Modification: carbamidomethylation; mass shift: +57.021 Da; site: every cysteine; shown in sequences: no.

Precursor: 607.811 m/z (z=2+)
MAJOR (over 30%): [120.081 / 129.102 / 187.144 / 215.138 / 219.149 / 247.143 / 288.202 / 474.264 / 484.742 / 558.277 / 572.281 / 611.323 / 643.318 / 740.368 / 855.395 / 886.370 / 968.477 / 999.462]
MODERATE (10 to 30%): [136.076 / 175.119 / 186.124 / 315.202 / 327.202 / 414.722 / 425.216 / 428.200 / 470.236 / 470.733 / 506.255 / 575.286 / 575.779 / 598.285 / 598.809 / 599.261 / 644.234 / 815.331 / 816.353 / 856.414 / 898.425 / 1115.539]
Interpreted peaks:
| m/z | ion |
|---|---|
| 175.12 | y1 +R |
| 288.20 | y2 +I |
| 474.26 | y4 +GE |
| 611.32 | y5 +H |
| 740.37 | y6 +E |
| 855.40 | y7 +D |
| 428.20 | y7(2+) |
| 968.48 | y8 +I |
| 484.74 | y8(2+) |
| 1115.54 | y9 +F |
| 558.28 | y9(2+) |
| 247.14 | b2 +VF |
| 219.15 | a2 |
| 598.81 | prec-H2O(2+) |
| 120.08 | F immonium |
ID: VFIDEHGEIR, almost certain, 99%
Modifications: none | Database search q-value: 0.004 | Neutral mass: 1213.607 Da | Residues whose order the peaks leave open: G7-E8

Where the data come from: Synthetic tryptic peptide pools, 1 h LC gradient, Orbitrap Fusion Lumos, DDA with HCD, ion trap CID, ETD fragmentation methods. Recorded for this sample: run type: standard; material: synthetic tryptic peptide pool. Peptide fragmentation: HCD. No biological sample was used; the peptides were synthesised.